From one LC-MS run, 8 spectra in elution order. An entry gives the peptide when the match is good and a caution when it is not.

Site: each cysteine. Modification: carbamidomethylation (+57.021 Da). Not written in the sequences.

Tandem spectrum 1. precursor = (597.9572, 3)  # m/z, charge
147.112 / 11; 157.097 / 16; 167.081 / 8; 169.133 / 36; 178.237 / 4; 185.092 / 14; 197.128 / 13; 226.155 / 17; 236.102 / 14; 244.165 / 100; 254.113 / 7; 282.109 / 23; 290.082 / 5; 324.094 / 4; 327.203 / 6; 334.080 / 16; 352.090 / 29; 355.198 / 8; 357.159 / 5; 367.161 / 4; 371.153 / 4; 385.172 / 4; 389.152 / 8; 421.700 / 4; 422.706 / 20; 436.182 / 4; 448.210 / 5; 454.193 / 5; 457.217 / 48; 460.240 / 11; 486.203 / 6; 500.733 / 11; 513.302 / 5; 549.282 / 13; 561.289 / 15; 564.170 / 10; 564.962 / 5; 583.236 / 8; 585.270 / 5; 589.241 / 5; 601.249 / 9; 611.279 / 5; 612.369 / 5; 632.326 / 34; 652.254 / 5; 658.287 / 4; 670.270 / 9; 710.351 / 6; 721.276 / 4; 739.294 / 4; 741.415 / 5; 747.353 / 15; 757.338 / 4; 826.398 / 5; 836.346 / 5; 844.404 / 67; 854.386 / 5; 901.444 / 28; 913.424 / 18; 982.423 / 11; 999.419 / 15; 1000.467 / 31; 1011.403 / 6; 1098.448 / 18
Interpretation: unidentified
Neutral mass: 1790.850 Da

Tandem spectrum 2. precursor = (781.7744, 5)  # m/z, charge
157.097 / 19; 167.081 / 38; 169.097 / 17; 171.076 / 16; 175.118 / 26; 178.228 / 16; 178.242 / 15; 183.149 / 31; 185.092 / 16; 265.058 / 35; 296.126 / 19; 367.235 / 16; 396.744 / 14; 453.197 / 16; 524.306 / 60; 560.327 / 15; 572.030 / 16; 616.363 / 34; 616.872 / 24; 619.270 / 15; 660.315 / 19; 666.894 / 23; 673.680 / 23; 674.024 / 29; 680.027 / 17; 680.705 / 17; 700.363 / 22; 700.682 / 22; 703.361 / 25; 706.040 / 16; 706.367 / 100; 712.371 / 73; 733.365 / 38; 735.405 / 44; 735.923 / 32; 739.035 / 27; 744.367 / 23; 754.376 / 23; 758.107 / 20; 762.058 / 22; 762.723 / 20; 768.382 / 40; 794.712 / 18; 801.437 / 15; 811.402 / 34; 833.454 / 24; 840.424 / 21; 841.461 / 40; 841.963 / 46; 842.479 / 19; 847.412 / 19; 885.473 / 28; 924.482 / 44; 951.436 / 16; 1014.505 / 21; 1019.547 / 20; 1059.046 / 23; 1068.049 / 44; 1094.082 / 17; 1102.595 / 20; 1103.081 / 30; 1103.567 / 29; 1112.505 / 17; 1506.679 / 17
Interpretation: IAKT[Phospho]PS[Phospho]PPEEPSPLPSPTAS[Phospho]PNHTLAPASPAPVRPR
ID confidence: 0.50
Alternatives: IAKT[Phospho]PS[Phospho]PPEEPSPLPS[Phospho]PTASPNHTLAPASPAPVRPR, probability 0.05; none of these, probability 0.45
Localization is not certain.
Neutral mass: 3903.836 Da
Fragment assignments (first sequence):
157.097 / 19 unassigned; 167.081 / 38 unassigned; 169.097 / 17 unassigned; 171.076 / 16 unassigned; 175.118 / 26 y1+; 178.228 / 16 unassigned; 178.242 / 15 unassigned; 183.149 / 31 unassigned; 185.092 / 16 unassigned; 265.058 / 35 unassigned; 296.126 / 19 unassigned; 367.235 / 16 unassigned; 396.744 / 14 y7++; 453.197 / 16 internal PPEE; 524.306 / 60 y10++; 560.327 / 15 unassigned; 572.030 / 16 unassigned; 616.363 / 34 y12++; 616.872 / 24 unassigned; 619.270 / 15 unassigned; 660.315 / 19 b6-H3PO4+; 666.894 / 23 y13++; 673.680 / 23 unassigned; 674.024 / 29 unassigned; 680.027 / 17 unassigned; 680.705 / 17 unassigned; 700.363 / 22 unassigned; 700.682 / 22 unassigned; 703.361 / 25 unassigned; 706.040 / 16 unassigned; 706.367 / 100 y20+++; 712.371 / 73 unassigned; 733.365 / 38 unassigned; 735.405 / 44 unassigned; 735.923 / 32 unassigned; 739.035 / 27 unassigned; 744.367 / 23 unassigned; 754.376 / 23 unassigned; 758.107 / 20 unassigned; 762.058 / 22 unassigned; 762.723 / 20 unassigned; 768.382 / 40 unassigned; 794.712 / 18 unassigned; 801.437 / 15 unassigned; 811.402 / 34 unassigned; 833.454 / 24 unassigned; 840.424 / 21 unassigned; 841.461 / 40 unassigned; 841.963 / 46 unassigned; 842.479 / 19 unassigned; 847.412 / 19 unassigned; 885.473 / 28 unassigned; 924.482 / 44 y17++; 951.436 / 16 unassigned; 1014.505 / 21 unassigned; 1019.547 / 20 unassigned; 1059.046 / 23 y20++; 1068.049 / 44 unassigned; 1094.082 / 17 unassigned; 1102.595 / 20 unassigned; 1103.081 / 30 unassigned; 1103.567 / 29 unassigned; 1112.505 / 17 b10-H3PO4+; 1506.679 / 17 unassigned

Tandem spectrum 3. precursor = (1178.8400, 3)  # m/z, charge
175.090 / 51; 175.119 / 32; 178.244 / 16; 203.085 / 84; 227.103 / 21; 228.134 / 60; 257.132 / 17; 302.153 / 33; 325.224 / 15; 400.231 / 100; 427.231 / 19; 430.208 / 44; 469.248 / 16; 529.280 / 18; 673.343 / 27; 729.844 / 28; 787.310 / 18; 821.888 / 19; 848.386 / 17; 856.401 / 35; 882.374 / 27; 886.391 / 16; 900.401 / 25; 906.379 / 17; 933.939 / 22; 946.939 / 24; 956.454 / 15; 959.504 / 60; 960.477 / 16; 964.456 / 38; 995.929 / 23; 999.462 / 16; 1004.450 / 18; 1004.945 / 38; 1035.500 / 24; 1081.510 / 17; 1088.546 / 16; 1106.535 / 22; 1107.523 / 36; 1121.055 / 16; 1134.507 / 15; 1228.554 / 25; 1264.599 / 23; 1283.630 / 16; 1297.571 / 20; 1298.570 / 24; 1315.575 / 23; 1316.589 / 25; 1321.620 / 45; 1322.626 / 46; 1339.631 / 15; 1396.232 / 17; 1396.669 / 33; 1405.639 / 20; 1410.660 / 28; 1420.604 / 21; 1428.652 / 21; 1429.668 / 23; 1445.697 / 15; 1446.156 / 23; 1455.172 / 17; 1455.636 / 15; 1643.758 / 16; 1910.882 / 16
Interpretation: AMVQVSDQTMHSIPTS[Phospho]PSHGSAAAYQGFS[Phospho]PQR selected as M+1
ID confidence: 0.85
Alternatives: AMVQVSDQTMHSIPT[Phospho]SPSHGSAAAYQGFS[Phospho]PQR selected as M+1, probability 0.10
Localization is not certain.
Monoisotopic mass: 3532.4942 Da | Neutral mass: 3533.498 Da (M+1 peak) | Residues whose order the peaks leave open: A1-M2, S6-H11, P14-S29, P30-Q31
Fragment assignments (first sequence):
175.090 / 51 a2+; 175.119 / 32 y1+; 178.244 / 16 unassigned; 203.085 / 84 b2+; 227.103 / 21 unassigned; 228.134 / 60 internal VQ; 257.132 / 17 unassigned; 302.153 / 33 b3+; 325.224 / 15 unassigned; 400.231 / 100 y3+; 427.231 / 19 unassigned; 430.208 / 44 b4+; 469.248 / 16 y4-H3PO4+; 529.280 / 18 b5+; 673.343 / 27 y6-H3PO4+; 729.844 / 28 y14-H3PO4++; 787.310 / 18 unassigned; 821.888 / 19 y16-H3PO4++; 848.386 / 17 unassigned; 856.401 / 35 unassigned; 882.374 / 27 unassigned; 886.391 / 16 unassigned; 900.401 / 25 unassigned; 906.379 / 17 unassigned; 933.939 / 22 unassigned; 946.939 / 24 unassigned; 956.454 / 15 unassigned; 959.504 / 60 unassigned; 960.477 / 16 unassigned; 964.456 / 38 y8-H3PO4+; 995.929 / 23 unassigned; 999.462 / 16 unassigned; 1004.450 / 18 unassigned; 1004.945 / 38 unassigned; 1035.500 / 24 y9-H3PO4+; 1081.510 / 17 unassigned; 1088.546 / 16 unassigned; 1106.535 / 22 y10-H3PO4+; 1107.523 / 36 unassigned; 1121.055 / 16 unassigned; 1134.507 / 15 unassigned; 1228.554 / 25 b11+; 1264.599 / 23 y12-H3PO4+; 1283.630 / 16 unassigned; 1297.571 / 20 b12-H2O+; 1298.570 / 24 b12-H2O+ iso1; 1315.575 / 23 b12+; 1316.589 / 25 b12+ iso1; 1321.620 / 45 y13-H3PO4+; 1322.626 / 46 y13-H3PO4+ iso1; 1339.631 / 15 unassigned; 1396.232 / 17 unassigned; 1396.669 / 33 unassigned; 1405.639 / 20 unassigned; 1410.660 / 28 b13-H2O+; 1420.604 / 21 unassigned; 1428.652 / 21 b13+; 1429.668 / 23 b13+ iso1; 1445.697 / 15 unassigned; 1446.156 / 23 unassigned; 1455.172 / 17 unassigned; 1455.636 / 15 unassigned; 1643.758 / 16 unassigned; 1910.882 / 16 unassigned

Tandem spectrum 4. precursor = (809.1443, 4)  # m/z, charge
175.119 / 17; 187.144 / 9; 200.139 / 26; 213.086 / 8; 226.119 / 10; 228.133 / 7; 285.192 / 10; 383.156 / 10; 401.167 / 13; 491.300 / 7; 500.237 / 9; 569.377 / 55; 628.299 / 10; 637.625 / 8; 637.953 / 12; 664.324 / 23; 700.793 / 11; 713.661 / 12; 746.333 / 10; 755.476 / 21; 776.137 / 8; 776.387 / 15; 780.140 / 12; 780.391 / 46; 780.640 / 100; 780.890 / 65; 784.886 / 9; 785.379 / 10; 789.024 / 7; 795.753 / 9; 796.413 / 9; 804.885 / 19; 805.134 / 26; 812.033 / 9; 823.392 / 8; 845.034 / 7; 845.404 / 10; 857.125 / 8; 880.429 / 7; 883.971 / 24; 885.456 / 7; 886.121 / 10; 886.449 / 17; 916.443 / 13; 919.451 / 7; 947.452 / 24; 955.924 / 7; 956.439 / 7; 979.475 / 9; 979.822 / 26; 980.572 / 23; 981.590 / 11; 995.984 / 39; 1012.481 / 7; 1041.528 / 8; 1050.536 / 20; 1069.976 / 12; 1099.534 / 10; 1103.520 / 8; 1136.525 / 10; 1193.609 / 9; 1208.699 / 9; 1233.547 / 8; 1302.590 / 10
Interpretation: QAGS[Phospho]HSNSFRLSN[Deamidated]GRTEDVEPQSVPLLAR
ID confidence: 0.30
Alternatives: QAGS[Phospho]HSNSFRLSNGRTEDVEPQSVPLLAR selected as M+1, probability 0.25; QAGSHS[Phospho]NSFRLSNGRTEDVEPQSVPLLAR selected as M+1, probability 0.20; QAGSHSNS[Phospho]FRLSNGRTEDVEPQSVPLLAR selected as M+1, probability 0.10; none of these, probability 0.15
Neutral mass: 3232.548 Da
Fragment assignments (first sequence):
175.119 / 17 y1+; 187.144 / 9 unassigned; 200.139 / 26 unassigned; 213.086 / 8 unassigned; 226.119 / 10 unassigned; 228.133 / 7 unassigned; 285.192 / 10 y5++; 383.156 / 10 unassigned; 401.167 / 13 unassigned; 491.300 / 7 unassigned; 500.237 / 9 unassigned; 569.377 / 55 y5+; 628.299 / 10 unassigned; 637.625 / 8 unassigned; 637.953 / 12 unassigned; 664.324 / 23 unassigned; 700.793 / 11 unassigned; 713.661 / 12 unassigned; 746.333 / 10 unassigned; 755.476 / 21 y7+; 776.137 / 8 unassigned; 776.387 / 15 unassigned; 780.140 / 12 unassigned; 780.391 / 46 unassigned; 780.640 / 100 unassigned; 780.890 / 65 unassigned; 784.886 / 9 unassigned; 785.379 / 10 unassigned; 789.024 / 7 unassigned; 795.753 / 9 y21+++; 796.413 / 9 unassigned; 804.885 / 19 prec-NH3++++; 805.134 / 26 prec-NH3++++ iso1; 812.033 / 9 unassigned; 823.392 / 8 unassigned; 845.034 / 7 unassigned; 845.404 / 10 unassigned; 857.125 / 8 unassigned; 880.429 / 7 unassigned; 883.971 / 24 y16++; 885.456 / 7 unassigned; 886.121 / 10 unassigned; 886.449 / 17 unassigned; 916.443 / 13 unassigned; 919.451 / 7 unassigned; 947.452 / 24 unassigned; 955.924 / 7 unassigned; 956.439 / 7 unassigned; 979.475 / 9 unassigned; 979.822 / 26 unassigned; 980.572 / 23 unassigned; 981.590 / 11 unassigned; 995.984 / 39 unassigned; 1012.481 / 7 unassigned; 1041.528 / 8 unassigned; 1050.536 / 20 unassigned; 1069.976 / 12 unassigned; 1099.534 / 10 unassigned; 1103.520 / 8 unassigned; 1136.525 / 10 unassigned; 1193.609 / 9 unassigned; 1208.699 / 9 y11+; 1233.547 / 8 unassigned; 1302.590 / 10 unassigned

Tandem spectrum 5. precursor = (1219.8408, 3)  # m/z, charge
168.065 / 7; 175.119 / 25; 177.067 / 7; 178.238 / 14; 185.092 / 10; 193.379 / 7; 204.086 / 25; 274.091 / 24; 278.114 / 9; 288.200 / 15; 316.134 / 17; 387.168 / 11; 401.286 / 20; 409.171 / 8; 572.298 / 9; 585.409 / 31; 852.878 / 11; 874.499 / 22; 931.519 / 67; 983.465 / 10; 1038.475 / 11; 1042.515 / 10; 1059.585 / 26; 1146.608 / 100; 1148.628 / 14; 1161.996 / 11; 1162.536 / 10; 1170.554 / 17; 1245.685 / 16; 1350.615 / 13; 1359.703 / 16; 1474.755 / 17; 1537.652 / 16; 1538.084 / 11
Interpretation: VT[Phospho]KQN[Deamidated]S[Phospho]LNDECCQSDLEDNVSQGSSDALLLR selected as M+1
ID confidence: 0.25
Alternatives: VT[Phospho]KQNS[Phospho]LN[Deamidated]DECCQSDLEDNVSQGSSDALLLR selected as M+1, probability 0.25; VTKQNS[Phospho]LNDECCQS[Phospho]DLEDNVSQGSSDALLLR selected as M+2, probability 0.15; VT[Phospho]KQNSLNDECCQS[Phospho]DLEDNVSQGSSDALLLR selected as M+2, probability 0.10; none of these, probability 0.25
Neutral mass: 3656.501 Da (M+1 peak)
Fragment assignments (first sequence):
168.065 / 7 unassigned; 175.119 / 25 y1+; 177.067 / 7 unassigned; 178.238 / 14 unassigned; 185.092 / 10 unassigned; 193.379 / 7 unassigned; 204.086 / 25 unassigned; 274.091 / 24 unassigned; 278.114 / 9 unassigned; 288.200 / 15 y2+; 316.134 / 17 unassigned; 387.168 / 11 unassigned; 401.286 / 20 y3+; 409.171 / 8 unassigned; 572.298 / 9 unassigned; 585.409 / 31 y5+; 852.878 / 11 unassigned; 874.499 / 22 y8+; 931.519 / 67 y9+; 983.465 / 10 unassigned; 1038.475 / 11 unassigned; 1042.515 / 10 unassigned; 1059.585 / 26 y10+; 1146.608 / 100 y11+; 1148.628 / 14 unassigned; 1161.996 / 11 unassigned; 1162.536 / 10 unassigned; 1170.554 / 17 unassigned; 1245.685 / 16 y12+; 1350.615 / 13 unassigned; 1359.703 / 16 y13+; 1474.755 / 17 y14+; 1537.652 / 16 unassigned; 1538.084 / 11 unassigned

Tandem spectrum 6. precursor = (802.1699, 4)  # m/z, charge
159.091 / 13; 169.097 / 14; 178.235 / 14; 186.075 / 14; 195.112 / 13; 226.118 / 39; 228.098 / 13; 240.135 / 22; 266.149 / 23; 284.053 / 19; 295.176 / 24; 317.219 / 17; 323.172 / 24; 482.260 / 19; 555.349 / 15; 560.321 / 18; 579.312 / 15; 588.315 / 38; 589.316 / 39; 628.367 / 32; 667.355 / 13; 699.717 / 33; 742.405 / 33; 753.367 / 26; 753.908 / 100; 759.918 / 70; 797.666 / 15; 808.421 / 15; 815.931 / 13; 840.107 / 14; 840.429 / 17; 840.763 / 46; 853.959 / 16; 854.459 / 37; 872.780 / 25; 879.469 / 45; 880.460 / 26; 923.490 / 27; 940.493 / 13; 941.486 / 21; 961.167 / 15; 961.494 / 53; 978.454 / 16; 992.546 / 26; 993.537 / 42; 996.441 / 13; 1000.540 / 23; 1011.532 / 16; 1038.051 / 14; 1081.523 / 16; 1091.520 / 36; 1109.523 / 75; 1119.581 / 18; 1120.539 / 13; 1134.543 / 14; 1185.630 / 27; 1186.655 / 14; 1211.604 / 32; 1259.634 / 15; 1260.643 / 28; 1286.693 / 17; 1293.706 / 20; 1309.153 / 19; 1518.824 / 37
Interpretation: SSAITS[Phospho]PKGSLPPAALEPQTTVIHNPVDGIK
ID confidence: 0.35
Alternatives: SS[Phospho]AITSPKGSLPPAALEPQTTVIHNPVDGIK, probability 0.25; S[Phospho]SAITSPKGSLPPAALEPQTTVIHNPVDGIK, probability 0.20; SSAIT[Phospho]SPKGSLPPAALEPQTTVIHNPVDGIK, probability 0.10
Localization is not certain.
Neutral mass: 3204.650 Da
Fragment assignments (first sequence):
159.091 / 13 unassigned; 169.097 / 14 unassigned; 178.235 / 14 unassigned; 186.075 / 14 unassigned; 195.112 / 13 unassigned; 226.118 / 39 unassigned; 228.098 / 13 b3-H2O+; 240.135 / 22 internal PAA; 266.149 / 23 internal PPA; 284.053 / 19 unassigned; 295.176 / 24 unassigned; 317.219 / 17 y3+; 323.172 / 24 unassigned; 482.260 / 19 internal PAALE; 555.349 / 15 unassigned; 560.321 / 18 unassigned; 579.312 / 15 internal PPAALE; 588.315 / 38 unassigned; 589.316 / 39 unassigned; 628.367 / 32 y6+; 667.355 / 13 unassigned; 699.717 / 33 y20+++; 742.405 / 33 y7+; 753.367 / 26 unassigned; 753.908 / 100 unassigned; 759.918 / 70 y14++; 797.666 / 15 prec-H2O++++; 808.421 / 15 unassigned; 815.931 / 13 y15-NH3++; 840.107 / 14 unassigned; 840.429 / 17 unassigned; 840.763 / 46 unassigned; 853.959 / 16 unassigned; 854.459 / 37 unassigned; 872.780 / 25 unassigned; 879.469 / 45 y8+; 880.460 / 26 unassigned; 923.490 / 27 unassigned; 940.493 / 13 unassigned; 941.486 / 21 unassigned; 961.167 / 15 unassigned; 961.494 / 53 unassigned; 978.454 / 16 unassigned; 992.546 / 26 y9+; 993.537 / 42 unassigned; 996.441 / 13 b10+; 1000.540 / 23 y19++; 1011.532 / 16 unassigned; 1038.051 / 14 unassigned; 1081.523 / 16 a11+; 1091.520 / 36 b11-H2O+; 1109.523 / 75 b11+; 1119.581 / 18 unassigned; 1120.539 / 13 unassigned; 1134.543 / 14 unassigned; 1185.630 / 27 unassigned; 1186.655 / 14 unassigned; 1211.604 / 32 unassigned; 1259.634 / 15 unassigned; 1260.643 / 28 unassigned; 1286.693 / 17 unassigned; 1293.706 / 20 y12+; 1309.153 / 19 unassigned; 1518.824 / 37 y14+

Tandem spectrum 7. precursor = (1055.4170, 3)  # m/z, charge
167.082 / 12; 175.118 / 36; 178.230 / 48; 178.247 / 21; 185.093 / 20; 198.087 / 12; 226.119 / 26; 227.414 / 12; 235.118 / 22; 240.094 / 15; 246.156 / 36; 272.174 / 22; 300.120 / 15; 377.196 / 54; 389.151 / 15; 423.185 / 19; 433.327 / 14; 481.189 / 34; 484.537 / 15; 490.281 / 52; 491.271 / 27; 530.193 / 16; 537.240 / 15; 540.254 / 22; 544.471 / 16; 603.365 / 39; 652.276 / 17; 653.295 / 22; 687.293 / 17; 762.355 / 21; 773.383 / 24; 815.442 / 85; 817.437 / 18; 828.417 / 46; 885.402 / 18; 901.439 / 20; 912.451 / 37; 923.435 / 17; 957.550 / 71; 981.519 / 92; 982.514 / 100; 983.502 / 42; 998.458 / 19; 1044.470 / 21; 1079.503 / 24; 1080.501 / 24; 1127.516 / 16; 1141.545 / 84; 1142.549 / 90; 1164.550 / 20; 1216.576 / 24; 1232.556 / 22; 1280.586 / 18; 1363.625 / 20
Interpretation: DMPHPLAGS[Phospho]SSEEAVGGDST[Phospho]PS[Phospho]PDLLMAR
ID confidence: 0.10
Alternatives: DMPHPLAGSS[Phospho]SEEAVGGDST[Phospho]PS[Phospho]PDLLMAR, probability 0.10; DMPHPLAGSSS[Phospho]EEAVGGDST[Phospho]PS[Phospho]PDLLMAR, probability 0.10; DMPHPLAGS[Phospho]SSEEAVGGDS[Phospho]TPS[Phospho]PDLLMAR, probability 0.10; none of these, probability 0.60
Localization is not certain.
Neutral mass: 3163.229 Da
Fragment assignments (first sequence):
167.082 / 12 unassigned; 175.118 / 36 y1+; 178.230 / 48 unassigned; 178.247 / 21 unassigned; 185.093 / 20 unassigned; 198.087 / 12 unassigned; 226.119 / 26 unassigned; 227.414 / 12 unassigned; 235.118 / 22 unassigned; 240.094 / 15 unassigned; 246.156 / 36 y2+; 272.174 / 22 unassigned; 300.120 / 15 unassigned; 377.196 / 54 y3+; 389.151 / 15 unassigned; 423.185 / 19 unassigned; 433.327 / 14 unassigned; 481.189 / 34 b4+; 484.537 / 15 unassigned; 490.281 / 52 y4+; 491.271 / 27 y9-H3PO4++; 530.193 / 16 unassigned; 537.240 / 15 unassigned; 540.254 / 22 y9++; 544.471 / 16 unassigned; 603.365 / 39 y5+; 652.276 / 17 unassigned; 653.295 / 22 unassigned; 687.293 / 17 unassigned; 762.355 / 21 b7+; 773.383 / 24 unassigned; 815.442 / 85 y7+; 817.437 / 18 unassigned; 828.417 / 46 unassigned; 885.402 / 18 unassigned; 901.439 / 20 unassigned; 912.451 / 37 unassigned; 923.435 / 17 unassigned; 957.550 / 71 unassigned; 981.519 / 92 y9-H3PO4+; 982.514 / 100 y9-H3PO4+ iso1; 983.502 / 42 unassigned; 998.458 / 19 unassigned; 1044.470 / 21 unassigned; 1079.503 / 24 y9+; 1080.501 / 24 y9+ iso1; 1127.516 / 16 unassigned; 1141.545 / 84 unassigned; 1142.549 / 90 unassigned; 1164.550 / 20 unassigned; 1216.576 / 24 unassigned; 1232.556 / 22 unassigned; 1280.586 / 18 unassigned; 1363.625 / 20 unassigned

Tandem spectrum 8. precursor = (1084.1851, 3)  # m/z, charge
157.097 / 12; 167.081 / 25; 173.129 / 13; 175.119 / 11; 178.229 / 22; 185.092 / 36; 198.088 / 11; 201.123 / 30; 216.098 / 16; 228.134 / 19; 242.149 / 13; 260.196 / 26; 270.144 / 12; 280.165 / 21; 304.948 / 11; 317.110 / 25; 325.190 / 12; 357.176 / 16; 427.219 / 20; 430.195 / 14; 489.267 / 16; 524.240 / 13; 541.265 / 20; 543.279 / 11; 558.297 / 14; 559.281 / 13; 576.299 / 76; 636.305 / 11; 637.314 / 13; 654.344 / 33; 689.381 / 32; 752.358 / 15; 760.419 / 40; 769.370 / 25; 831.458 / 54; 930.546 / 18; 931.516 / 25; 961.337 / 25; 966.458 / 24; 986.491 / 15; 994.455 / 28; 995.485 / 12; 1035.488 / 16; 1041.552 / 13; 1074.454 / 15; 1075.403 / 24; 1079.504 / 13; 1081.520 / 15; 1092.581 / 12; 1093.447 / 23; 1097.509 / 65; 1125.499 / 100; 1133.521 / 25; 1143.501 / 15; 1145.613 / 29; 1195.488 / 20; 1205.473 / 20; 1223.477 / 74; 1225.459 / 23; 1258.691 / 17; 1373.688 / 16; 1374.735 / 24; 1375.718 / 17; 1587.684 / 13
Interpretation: RSYSSS[Phospho]SGSLMPSLENLDLSQVAAISNDLK selected as M+1
ID confidence: 0.15
Alternatives: RSYSSSS[Phospho]GSLMPSLENLDLSQVAAISNDLK selected as M+1, probability 0.15; RSYSS[Phospho]SSGSLMPSLENLDLSQVAAISNDLK selected as M+1, probability 0.15; RSYS[Phospho]SSSGSLMPSLENLDLSQVAAISNDLK selected as M+1, probability 0.15; none of these, probability 0.40
Localization is not certain.
Neutral mass: 3249.533 Da (M+1 peak)
Fragment assignments (first sequence):
157.097 / 12 internal PS-CO; 167.081 / 25 internal PS-H2O; 173.129 / 13 internal SL-CO; 175.119 / 11 unassigned; 178.229 / 22 unassigned; 185.092 / 36 internal PS; 198.088 / 11 internal SQ-H2O; 201.123 / 30 internal SL; 216.098 / 16 internal SQ; 228.134 / 19 internal NL; 242.149 / 13 internal VAA; 260.196 / 26 y2+; 270.144 / 12 unassigned; 280.165 / 21 unassigned; 304.948 / 11 unassigned; 317.110 / 25 internal SND; 325.190 / 12 unassigned; 357.176 / 16 internal LEN; 427.219 / 20 internal PSLE; 430.195 / 14 internal ISND; 489.267 / 16 y4+; 524.240 / 13 unassigned; 541.265 / 20 internal PSLEN; 543.279 / 11 unassigned; 558.297 / 14 unassigned; 559.281 / 13 unassigned; 576.299 / 76 y5+; 636.305 / 11 unassigned; 637.314 / 13 unassigned; 654.344 / 33 internal PSLENL; 689.381 / 32 y6+; 752.358 / 15 unassigned; 760.419 / 40 y7+; 769.370 / 25 unassigned; 831.458 / 54 y8+; 930.546 / 18 unassigned; 931.516 / 25 unassigned; 961.337 / 25 b9-H2O+; 966.458 / 24 unassigned; 986.491 / 15 unassigned; 994.455 / 28 b10-H3PO4+; 995.485 / 12 unassigned; 1035.488 / 16 unassigned; 1041.552 / 13 y10-NH3+; 1074.454 / 15 unassigned; 1075.403 / 24 b10-NH3+; 1079.504 / 13 unassigned; 1081.520 / 15 unassigned; 1092.581 / 12 unassigned; 1093.447 / 23 unassigned; 1097.509 / 65 unassigned; 1125.499 / 100 b11-H3PO4+; 1133.521 / 25 unassigned; 1143.501 / 15 unassigned; 1145.613 / 29 y11+; 1195.488 / 20 a11+; 1205.473 / 20 b11-H2O+; 1223.477 / 74 b11+; 1225.459 / 23 unassigned; 1258.691 / 17 y12+; 1373.688 / 16 unassigned; 1374.735 / 24 unassigned; 1375.718 / 17 unassigned; 1587.684 / 13 unassigned

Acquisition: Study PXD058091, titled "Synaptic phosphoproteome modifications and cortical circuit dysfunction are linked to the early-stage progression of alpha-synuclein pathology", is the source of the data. The material is from Mus musculus. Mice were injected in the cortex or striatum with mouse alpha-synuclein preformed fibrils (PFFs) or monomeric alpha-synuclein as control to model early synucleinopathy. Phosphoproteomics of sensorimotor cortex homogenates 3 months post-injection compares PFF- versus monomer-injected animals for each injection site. The sample: strain: C57; material: sensorimotor cortex homogenate; treatment: alpha-synuclein preformed fibrils; time: 3 months post-injection; extract: phosphopeptide enrichment (PolyMAC). For digestion, trypsin was used. MS instrument: Orbitrap Fusion Lumos | fragmentation: HCD.